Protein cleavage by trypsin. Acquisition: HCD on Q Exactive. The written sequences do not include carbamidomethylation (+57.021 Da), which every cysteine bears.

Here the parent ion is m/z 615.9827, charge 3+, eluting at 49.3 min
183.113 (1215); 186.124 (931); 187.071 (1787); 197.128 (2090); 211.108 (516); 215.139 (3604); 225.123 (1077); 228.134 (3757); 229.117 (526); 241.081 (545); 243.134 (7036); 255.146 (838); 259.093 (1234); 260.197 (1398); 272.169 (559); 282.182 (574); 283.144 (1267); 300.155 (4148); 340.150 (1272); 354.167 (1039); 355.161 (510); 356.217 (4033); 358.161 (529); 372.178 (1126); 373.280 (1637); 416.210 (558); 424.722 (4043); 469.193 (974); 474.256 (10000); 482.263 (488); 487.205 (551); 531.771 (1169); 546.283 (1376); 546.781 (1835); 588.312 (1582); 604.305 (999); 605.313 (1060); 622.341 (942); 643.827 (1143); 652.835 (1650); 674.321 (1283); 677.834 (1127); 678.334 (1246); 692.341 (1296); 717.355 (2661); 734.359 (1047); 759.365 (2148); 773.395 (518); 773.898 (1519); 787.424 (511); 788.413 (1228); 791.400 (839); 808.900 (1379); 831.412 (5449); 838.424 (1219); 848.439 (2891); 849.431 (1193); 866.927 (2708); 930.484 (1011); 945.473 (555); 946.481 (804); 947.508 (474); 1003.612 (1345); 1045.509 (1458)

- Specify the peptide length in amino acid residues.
  It has 15 residues.

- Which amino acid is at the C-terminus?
  Arginine, symbol R.

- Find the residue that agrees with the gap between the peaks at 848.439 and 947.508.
  The separation is 99.069, consistent with valine (V) at residue mass 99.068.

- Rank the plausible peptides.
  LGELEELDVPEQYRR (99%)

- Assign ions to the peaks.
  y7++ = 474.256, internal EL = 243.134, y6-NH3 = 831.412, b3 = 300.155, y6++ = 424.722, internal EL-CO = 215.139, y6 = 848.439, y14++ = 866.927, y11++ = 717.355, internal VP = 197.128, internal GE = 187.071, y10++ = 652.835, y9++ = 588.312, y12++ = 773.898, y8-NH3 = 1045.509, internal ELD-H2O = 340.150, internal EE = 259.093, y13++ = 838.424, y8++ = 531.771, y10-H2O++ = 643.827, internal ELE = 372.178, internal EL-H2O = 225.123, y4-NH3 = 605.313, y5-NH3 = 734.359, internal ELE-H2O = 354.167, y7-NH3 = 930.484, y4 = 622.341, y6-NH3++ = 416.210, internal EELD = 487.205, internal EE-H2O = 241.081, internal ELD = 358.161, internal LD = 229.117, internal PEQ = 355.161, y7 = 947.508

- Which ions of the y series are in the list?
  y4, y6, y7, y8, y9, y10, y11, y12, y13 and y14.